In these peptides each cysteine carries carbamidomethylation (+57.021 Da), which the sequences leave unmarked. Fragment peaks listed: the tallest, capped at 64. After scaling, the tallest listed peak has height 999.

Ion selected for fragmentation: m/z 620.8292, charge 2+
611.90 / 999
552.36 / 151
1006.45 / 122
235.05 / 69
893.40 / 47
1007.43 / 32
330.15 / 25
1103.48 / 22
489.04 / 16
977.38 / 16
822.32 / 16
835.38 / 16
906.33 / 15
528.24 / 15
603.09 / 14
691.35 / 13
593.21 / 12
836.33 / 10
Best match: HPLAMYPNLGK
Confidence: 99%
Modified residues: none
Chemical formula: C57H89N15O14S
Matched intensity: 92%
Bonds covered: 3 of 10
Neutral mass: 1239.644 Da
Order taken from the database: A4-K11
Assignments:
611.90,p-H2O 2+
552.36,y10 2+
1006.45,y9
235.05,b2
893.40,y8
1007.43,y9 M+1
330.15,b3-H2O
1103.48,y10
906.33,b8-H2O

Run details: The peptide ions were fragmented by CID; the mass spectrometer was Orbitrap Fusion ETD. Expect fragment mass errors of up to 0.5 m/z. The peptides are synthetic standards.